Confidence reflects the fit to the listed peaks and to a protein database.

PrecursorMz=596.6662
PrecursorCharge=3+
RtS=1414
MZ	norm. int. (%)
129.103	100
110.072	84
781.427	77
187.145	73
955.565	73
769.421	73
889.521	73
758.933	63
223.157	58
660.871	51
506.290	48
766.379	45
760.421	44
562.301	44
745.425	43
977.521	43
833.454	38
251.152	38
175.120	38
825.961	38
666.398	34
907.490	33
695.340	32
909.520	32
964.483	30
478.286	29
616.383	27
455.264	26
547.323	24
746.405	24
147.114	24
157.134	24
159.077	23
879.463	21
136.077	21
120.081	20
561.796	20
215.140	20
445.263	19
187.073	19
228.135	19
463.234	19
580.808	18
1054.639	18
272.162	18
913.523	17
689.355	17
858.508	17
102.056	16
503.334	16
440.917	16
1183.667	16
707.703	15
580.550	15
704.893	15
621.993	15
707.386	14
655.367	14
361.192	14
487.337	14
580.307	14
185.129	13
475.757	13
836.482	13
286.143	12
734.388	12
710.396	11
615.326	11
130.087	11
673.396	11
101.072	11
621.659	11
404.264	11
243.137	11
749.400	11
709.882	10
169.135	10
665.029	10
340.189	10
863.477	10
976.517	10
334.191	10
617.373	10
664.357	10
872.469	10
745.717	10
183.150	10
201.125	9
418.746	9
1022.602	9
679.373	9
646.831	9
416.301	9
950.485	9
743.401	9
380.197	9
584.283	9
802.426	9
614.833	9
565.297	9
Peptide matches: {"HIEVTDALKDYVTKR": "99%"}
Formula: C79H130N22O25; Theoretical neutral mass: 1786.9577 Da; Mass error: +10.6 ppm; Explained intensity: 36%; Backbone bonds with an ion: 13 of 14; Protein match: Ribosome hibernation promoting factor (hpf, A0A8S0XUT2); Location: 9-23; Organism: Acididesulfobacillus acetoxydans; Observed mass: 1786.977 Da; Residues whose order the peaks leave open: T13-K14
Assigned peaks: 110.07 -> Imm-H, 781.43 -> y6+, 769.42 -> y13++, 223.16 -> a2+, 766.38 -> b7+, 760.42 -> y13-H2O++, 562.30 -> b5-H2O+, 251.15 -> b2+, 175.12 -> y1+, 825.96 -> y14++, 666.40 -> y5+, 695.34 -> b6+, 909.52 -> y7+, 455.26 -> y7++, 547.32 -> y9++, 879.46 -> b8+, 136.08 -> Imm-Y, 561.80 -> b10++, 102.06 -> Imm-E, 503.33 -> y4+, 704.89 -> y12++, 655.37 -> y11++, 580.31 -> b5+, 734.39 -> b13-H2O++, 404.26 -> y3+, 1022.60 -> y8+, 380.20 -> b3+
Likely co-fragmented peptide: TGIPVHEVPLEEALKR/3 at m/z 596.68, with 159.08 -> b2+, 272.16 -> b3+, 416.30 -> y3+, 487.34 -> y4+, 616.38 -> y5+, 745.43 -> y6+, 833.45 -> b8+, 858.51 -> y7+, 955.57 -> y8+, 1054.64 -> y9+

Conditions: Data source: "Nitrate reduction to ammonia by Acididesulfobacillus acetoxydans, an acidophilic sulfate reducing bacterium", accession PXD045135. Organism: Acididesulfobacillus acetoxydans. The sample: strain: DSM 29876; material: cells; medium: anoxic basal medium with glycerol and yeast extract; time: mid-exponential phase; treatment: nitrate as electron acceptor (20 mM nitrate). The enzyme used for digestion was trypsin. The spectra come from Orbitrap Exploris 480, and fragmentation was by HCD.